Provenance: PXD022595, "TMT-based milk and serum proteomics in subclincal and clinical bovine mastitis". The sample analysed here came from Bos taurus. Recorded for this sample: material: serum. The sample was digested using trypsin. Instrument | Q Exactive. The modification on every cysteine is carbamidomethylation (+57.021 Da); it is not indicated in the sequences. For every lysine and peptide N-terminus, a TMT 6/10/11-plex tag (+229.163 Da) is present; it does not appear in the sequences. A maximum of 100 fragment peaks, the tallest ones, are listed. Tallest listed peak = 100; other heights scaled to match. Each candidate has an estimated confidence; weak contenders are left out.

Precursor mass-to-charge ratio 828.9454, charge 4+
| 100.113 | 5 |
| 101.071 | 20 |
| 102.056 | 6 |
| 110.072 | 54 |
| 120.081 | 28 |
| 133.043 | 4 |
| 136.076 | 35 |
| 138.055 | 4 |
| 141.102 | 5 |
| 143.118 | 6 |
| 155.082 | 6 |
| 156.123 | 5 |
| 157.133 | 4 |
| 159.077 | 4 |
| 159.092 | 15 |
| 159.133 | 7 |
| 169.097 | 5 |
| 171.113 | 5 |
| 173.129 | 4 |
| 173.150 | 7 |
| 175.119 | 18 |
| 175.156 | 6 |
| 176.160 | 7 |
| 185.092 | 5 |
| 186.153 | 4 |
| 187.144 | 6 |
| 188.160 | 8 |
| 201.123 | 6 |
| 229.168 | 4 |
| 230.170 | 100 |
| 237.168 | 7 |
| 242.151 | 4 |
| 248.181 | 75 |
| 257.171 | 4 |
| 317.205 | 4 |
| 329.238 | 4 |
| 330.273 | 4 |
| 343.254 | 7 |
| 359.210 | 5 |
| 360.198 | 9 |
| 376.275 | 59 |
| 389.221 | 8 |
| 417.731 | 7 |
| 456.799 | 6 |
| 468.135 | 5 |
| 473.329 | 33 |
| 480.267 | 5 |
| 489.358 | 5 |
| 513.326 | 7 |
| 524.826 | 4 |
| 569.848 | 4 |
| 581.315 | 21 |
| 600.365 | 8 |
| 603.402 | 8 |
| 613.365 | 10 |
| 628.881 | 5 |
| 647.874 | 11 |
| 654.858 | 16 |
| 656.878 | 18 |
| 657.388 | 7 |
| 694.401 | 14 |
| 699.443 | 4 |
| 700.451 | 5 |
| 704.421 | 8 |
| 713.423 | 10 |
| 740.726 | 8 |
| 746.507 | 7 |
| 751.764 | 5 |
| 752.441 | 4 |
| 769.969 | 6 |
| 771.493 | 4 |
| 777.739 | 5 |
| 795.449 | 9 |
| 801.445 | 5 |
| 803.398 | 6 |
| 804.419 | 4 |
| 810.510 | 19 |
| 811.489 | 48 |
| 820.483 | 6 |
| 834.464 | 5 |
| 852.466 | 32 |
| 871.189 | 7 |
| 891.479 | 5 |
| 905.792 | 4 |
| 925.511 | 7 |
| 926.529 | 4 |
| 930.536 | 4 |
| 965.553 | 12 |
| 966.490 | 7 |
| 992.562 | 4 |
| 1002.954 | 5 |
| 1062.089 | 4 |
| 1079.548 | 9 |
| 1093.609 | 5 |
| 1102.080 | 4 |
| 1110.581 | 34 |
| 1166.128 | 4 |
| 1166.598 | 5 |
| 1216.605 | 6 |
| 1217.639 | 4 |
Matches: {"SYTITGLQPGTDYKIHLYTLNDNAR": 0.99}
PTMs: only the fixed ones
Molecular formula: C143[13C]8H236N36[15N]2O45
Theoretical neutral mass: 3311.7556 Da
Intensity explained: 38%
Bond coverage: 14 of 24
Peak labels: Imm-Q at 101.071, Imm-H at 110.072, Imm-Y at 136.076, y1 at 175.119, whole tag at 230.170, b1 at 317.205, y3 at 360.198, b2 at 480.267, b3 at 581.315, b4 at 694.401, y17^3 at 740.726, b5 at 795.449, y7 at 803.398, b6-H2O at 834.464, b6 at 852.466, internal PGTDYK at 891.479, y13^2 at 925.511, b7 at 965.553, y9 at 1079.548, b8 at 1093.609, y17-NH3^2 at 1102.080, y17^2 at 1110.581, y10 at 1216.605